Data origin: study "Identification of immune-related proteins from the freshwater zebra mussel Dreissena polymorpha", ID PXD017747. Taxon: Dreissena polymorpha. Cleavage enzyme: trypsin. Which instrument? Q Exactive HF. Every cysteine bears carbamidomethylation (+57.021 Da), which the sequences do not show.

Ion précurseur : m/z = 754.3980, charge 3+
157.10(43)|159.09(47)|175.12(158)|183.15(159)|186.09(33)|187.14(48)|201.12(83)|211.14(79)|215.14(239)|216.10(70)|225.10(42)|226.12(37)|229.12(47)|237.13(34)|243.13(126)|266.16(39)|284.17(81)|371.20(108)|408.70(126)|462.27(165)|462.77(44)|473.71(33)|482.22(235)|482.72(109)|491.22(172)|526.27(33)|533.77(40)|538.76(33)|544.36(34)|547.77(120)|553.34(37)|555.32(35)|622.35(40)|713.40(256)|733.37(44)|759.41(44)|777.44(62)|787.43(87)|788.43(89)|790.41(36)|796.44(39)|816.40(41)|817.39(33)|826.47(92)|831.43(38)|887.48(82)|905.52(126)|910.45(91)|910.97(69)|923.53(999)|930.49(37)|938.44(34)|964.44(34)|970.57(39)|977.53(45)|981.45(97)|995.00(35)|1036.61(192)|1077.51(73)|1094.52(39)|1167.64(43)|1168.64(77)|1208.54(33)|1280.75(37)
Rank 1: [Carbamyl]-KKGDFNTM[Oxidation]LMLPLGTALSHK
Reliability: 35%
Lower-ranked matches: KK[Carbamyl]GDFNTM[Oxidation]LMLPLGTALSHK (30%); K[Carbamyl]KGDFNTM[Oxidation]LMLPLGTALSHK (20%)
Protein match: Vitellogenin domain-containing protein (DPMN_192633, A0A9D4BFA6); Neutral mass: 2260.172 Da
What each peak is (first sequence):
- y2, 284.17
- y3, 371.20
- y5, 555.32
- y7, 713.40
- y8, 826.47
- y9, 923.53
- y9++, 462.27
- y10, 1036.61
- y11, 1167.64
- y12, 1280.75
- b6, 733.37
- b8, 981.45
- b8++, 491.22
- b9, 1094.52
- b9++, 547.77
- y2-H2O, 266.16
- y9-H2O, 905.52
- b7-H2O, 816.40
- b7-NH3, 817.39
- b7-H2O++, 408.70
- b8-NH3, 964.44
- b8-H2O++, 482.22
- b8-NH3++, 482.72
- b9-NH3, 1077.51
- b9-H2O++, 538.76
- b10-NH3, 1208.54
- internal LP-CO, 183.15
- internal LS, 201.12
- internal LP, 211.14
- internal NT, 216.10
- internal SH, 225.10
- internal PLGTAL, 553.34